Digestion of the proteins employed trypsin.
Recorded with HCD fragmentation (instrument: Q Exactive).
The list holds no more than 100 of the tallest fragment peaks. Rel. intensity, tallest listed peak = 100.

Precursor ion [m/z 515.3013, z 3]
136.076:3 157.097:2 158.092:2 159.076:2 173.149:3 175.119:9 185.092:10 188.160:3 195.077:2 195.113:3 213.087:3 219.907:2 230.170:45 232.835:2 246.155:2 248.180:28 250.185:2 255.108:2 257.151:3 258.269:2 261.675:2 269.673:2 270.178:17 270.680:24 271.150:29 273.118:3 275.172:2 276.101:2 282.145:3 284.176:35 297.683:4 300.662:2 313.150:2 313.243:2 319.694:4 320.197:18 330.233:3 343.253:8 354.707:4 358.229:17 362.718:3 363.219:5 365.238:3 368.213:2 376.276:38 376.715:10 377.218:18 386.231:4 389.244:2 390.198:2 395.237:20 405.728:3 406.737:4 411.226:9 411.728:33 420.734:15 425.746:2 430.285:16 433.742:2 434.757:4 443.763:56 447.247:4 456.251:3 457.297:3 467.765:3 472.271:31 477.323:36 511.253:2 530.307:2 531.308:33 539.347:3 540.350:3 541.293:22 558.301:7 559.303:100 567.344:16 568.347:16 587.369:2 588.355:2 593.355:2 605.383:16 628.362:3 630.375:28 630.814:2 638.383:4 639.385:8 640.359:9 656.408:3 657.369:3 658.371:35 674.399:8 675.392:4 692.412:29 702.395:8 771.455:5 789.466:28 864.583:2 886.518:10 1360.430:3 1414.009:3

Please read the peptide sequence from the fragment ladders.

With m/z 515.3013 and charge 3+, the precursor has a neutral mass of 1542.882 Da.

y series (read from the C-terminus; start 19.018, water plus a proton):
y1 376.276: +357.258 = K(+229.16)
y2 477.323: +101.047 = T
y3 605.383: +128.060 = Q
y4 692.412: +87.029 = S
y5 789.466: +97.054 = P
y6 886.518: +97.052 = P
Taking the last y ion from MH+ leaves 657.37 = a gap of unknown composition

Start at 1.007 (a proton) and follow the b series from the N-terminus:
b1 358.229: +357.222 = Q with the terminal +229.16
b2 472.271: +114.042 = N
b3 559.303: +87.032 = S
b4 658.371: +99.068 = V

This spectrum was matched to [+229.1629]-QNSVPPSQTK[+229.1629], which has a computed mass of 1542.877 Da.

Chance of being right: 99%
What each peak is: internal-PS-CO 157.097, internal-PS 185.092, internal-PP 195.113, cleaved tag 230.170, internal-PPS 282.145, internal-PSQ 313.150, a1 330.233, b1 358.229, y1 376.276, y5-H2O++ 386.231, y5++ 395.237, y6-H2O++ 434.757, y6++ 443.763, b2 472.271, y2 477.323, internal-PPSQT 511.253, a3 531.308, b3-H2O 541.293, b3 559.303, y3-H2O 587.369, y3-NH3 588.355, y3 605.383, a4 630.375, b4-H2O 640.359, b4 658.371, y4-H2O 674.399, y4-NH3 675.392, y4 692.412, y5-H2O 771.455, y5 789.466, y6 886.518